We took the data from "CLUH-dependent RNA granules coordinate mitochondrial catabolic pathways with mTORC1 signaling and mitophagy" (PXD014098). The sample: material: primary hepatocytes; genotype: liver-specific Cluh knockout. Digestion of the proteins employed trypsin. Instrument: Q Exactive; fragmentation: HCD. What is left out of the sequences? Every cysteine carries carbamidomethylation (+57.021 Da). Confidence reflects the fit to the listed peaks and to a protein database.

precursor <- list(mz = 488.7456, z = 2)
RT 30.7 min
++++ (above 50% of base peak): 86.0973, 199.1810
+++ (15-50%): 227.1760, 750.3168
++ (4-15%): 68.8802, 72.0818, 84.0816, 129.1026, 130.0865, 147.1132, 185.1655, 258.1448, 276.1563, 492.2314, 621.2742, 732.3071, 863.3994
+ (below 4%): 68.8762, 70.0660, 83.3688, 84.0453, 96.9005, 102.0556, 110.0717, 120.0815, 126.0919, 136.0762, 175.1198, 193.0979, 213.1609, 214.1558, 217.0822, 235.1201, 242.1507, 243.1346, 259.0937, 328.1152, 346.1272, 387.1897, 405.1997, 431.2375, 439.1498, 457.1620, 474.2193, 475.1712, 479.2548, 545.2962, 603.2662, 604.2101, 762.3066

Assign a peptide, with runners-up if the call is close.
LLEESEEK
How sure: 99%
Other contenders: none in contention

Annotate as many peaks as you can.
147.1132 is y1; 276.1563 is y2; 405.1997 is y3; 492.2314 is y4; 621.2742 is y5; 750.3168 is y6; 863.3994 is y7; 227.1760 is b2; 129.1026 is y1-H2O; 130.0865 is y1-NH3; 258.1448 is y2-H2O; 387.1897 is y3-H2O; 474.2193 is y4-H2O; 603.2662 is y5-H2O; 732.3071 is y6-H2O; 199.1810 is a2; 217.0822 is internal-ES; 243.1346 is internal-LE; 259.0937 is internal-EE; 328.1152 is internal-EES-H2O; 346.1272 is internal-EES; 475.1712 is internal-EESE; 84.0453 is imm E-H2O; 84.0816 is imm K-NH3; 86.0973 is imm L/I; 102.0556 is imm E

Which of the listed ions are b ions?
b2.

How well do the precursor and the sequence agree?
The theoretical value, m/z 488.7453, yields a relative error of +0.6 ppm.

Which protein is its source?
MCG1034862 (Pigbos1, A0A5F8MPY0), residues 45 to 52.